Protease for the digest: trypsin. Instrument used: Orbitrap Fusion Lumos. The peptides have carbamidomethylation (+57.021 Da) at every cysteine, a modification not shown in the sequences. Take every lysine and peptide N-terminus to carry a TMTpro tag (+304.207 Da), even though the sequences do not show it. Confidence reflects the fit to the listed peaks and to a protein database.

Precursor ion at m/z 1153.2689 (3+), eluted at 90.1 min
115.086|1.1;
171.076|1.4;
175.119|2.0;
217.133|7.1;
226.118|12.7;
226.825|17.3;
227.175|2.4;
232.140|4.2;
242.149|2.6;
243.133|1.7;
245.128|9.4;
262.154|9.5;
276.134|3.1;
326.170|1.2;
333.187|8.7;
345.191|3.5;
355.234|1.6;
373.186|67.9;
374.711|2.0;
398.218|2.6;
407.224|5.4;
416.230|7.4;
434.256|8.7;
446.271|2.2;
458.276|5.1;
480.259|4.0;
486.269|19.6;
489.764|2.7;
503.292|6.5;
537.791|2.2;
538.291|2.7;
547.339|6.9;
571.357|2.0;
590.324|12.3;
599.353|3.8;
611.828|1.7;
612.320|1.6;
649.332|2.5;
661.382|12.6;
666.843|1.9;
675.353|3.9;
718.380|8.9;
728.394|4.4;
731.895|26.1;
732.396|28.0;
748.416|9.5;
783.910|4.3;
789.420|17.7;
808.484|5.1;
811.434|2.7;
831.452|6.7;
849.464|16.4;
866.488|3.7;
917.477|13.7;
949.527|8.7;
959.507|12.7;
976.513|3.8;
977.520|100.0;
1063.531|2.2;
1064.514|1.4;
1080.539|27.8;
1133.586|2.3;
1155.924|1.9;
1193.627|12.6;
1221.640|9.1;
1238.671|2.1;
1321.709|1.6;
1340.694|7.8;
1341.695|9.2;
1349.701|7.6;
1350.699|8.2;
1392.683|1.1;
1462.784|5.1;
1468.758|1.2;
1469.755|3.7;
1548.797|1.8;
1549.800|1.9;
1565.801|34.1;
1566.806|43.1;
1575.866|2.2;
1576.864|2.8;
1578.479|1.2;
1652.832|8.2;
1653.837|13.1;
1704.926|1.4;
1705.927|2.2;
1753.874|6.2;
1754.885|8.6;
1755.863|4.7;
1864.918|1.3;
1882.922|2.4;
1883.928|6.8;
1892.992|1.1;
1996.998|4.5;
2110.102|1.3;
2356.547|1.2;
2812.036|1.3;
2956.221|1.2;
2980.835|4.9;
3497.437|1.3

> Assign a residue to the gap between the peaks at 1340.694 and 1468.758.
Gap of 128.064 observed, consistent with residue mass 128.059 for glutamine (Q).

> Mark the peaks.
{"175.119": "y1 +R", "232.140": "y2 +G", "333.187": "y3 +T", "446.271": "y4 +L", "503.292": "y5 +G", "590.324": "y6 +S", "718.380": "y7 +Q", "789.420": "y8 +A", "917.477": "y9 +Q", "1080.539": "y10 +Y", "1193.627": "y11 +I", "1340.694": "y12 +F", "1468.758": "y13 +Q", "1565.801": "y14 +P", "1652.832": "y15 +S", "1753.874": "y16 +T", "1882.922": "y17 +E", "434.256": "b1 +E", "547.339": "b2 +L", "661.382": "b3 +N", "748.416": "b4 +S", "849.464": "b5 +T", "977.520": "b6 +Q", "1221.640": "b8 +PF", "1349.701": "b9 +Q", "1462.784": "b10 +L", "1575.866": "b11 +L", "1892.992": "b14 +ETS", "486.269": "y5-NH3", "1864.918": "y17-H2O", "831.452": "b5-H2O", "959.507": "b6-H2O", "949.527": "a6", "1321.709": "a9", "217.133": "internal PF-CO", "226.118": "internal QP", "227.175": "internal LL", "242.149": "internal QL", "243.133": "internal LE", "245.128": "internal PF", "276.134": "internal FQ", "355.234": "internal QLL", "373.186": "internal QPF", "599.353": "internal PFQLL", "649.332": "internal PQFIY", "728.394": "internal PFQLLE", "1341.695": "y12 isotope", "1350.699": "b9 isotope", "1566.806": "y14 isotope", "1576.864": "b11 isotope", "1653.837": "y15 isotope", "1754.885": "y16 isotope"}

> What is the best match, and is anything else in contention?
1) ELNSTQPFQLLETSPQFIYQAQSGLTGR: 0.99